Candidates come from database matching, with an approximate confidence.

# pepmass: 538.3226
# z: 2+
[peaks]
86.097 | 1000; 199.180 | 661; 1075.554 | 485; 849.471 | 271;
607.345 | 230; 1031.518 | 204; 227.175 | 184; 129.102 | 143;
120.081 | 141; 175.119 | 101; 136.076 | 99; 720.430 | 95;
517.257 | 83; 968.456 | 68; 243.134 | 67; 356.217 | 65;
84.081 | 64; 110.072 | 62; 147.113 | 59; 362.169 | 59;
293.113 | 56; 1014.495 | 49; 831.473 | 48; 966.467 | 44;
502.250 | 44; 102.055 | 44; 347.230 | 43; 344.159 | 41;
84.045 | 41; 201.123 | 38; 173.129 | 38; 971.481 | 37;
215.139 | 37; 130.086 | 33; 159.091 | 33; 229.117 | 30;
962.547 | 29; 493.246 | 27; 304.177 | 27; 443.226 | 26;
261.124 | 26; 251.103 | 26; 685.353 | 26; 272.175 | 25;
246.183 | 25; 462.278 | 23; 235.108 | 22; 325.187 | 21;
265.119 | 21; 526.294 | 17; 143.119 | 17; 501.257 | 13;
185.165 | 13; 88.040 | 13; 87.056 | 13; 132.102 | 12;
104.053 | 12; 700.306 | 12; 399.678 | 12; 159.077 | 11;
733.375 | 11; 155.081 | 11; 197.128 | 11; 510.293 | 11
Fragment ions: 147.113 y1 | 246.183 y2 | 347.230 y3 | 510.293 y4 | 607.345 y5 | 304.177 y5^2 | 720.430 y6 | 849.471 y7 | 962.547 y8 | 227.175 b2 | 356.217 b3 | 129.102 y1-H2O | 130.086 y1-NH3 | 199.180 a2 | 173.129 TV-CO internal | 201.123 TV internal | 215.139 IE-CO internal | 243.134 IE internal | 261.124 PY internal | 265.119 YT internal | 344.159 PYT-H2O internal | 362.169 PYT internal | 84.045 imm. E-H2O | 84.081 imm. K-NH3 | 86.097 imm. L/I | 102.055 imm. E | 136.076 imm. Y
Putative peptide: LIELPYTVK, almost certain
Modifications: none
Formula: C52H86N10O14
Calculated mass: 1074.6325 Da
Precursor mass error: -1.7 ppm
Intensity explained: 65%
Backbone bonds with an ion: 8 of 8
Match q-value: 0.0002
Protein: Probable tRNA N6-adenosine threonylcarbamoyltransferase (osgep, A7SXZ6)
Position in protein: 190-198
Species: Nematostella vectensis
Measured neutral mass: 1074.631 Da
Order not fixed by the main ion series: none

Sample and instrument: This one is from Nematostella vectensis. enzyme=trypsin. The data come from Q Exactive. Where isotope peaks gave a fragment's charge, it was converted to its singly charged m/z.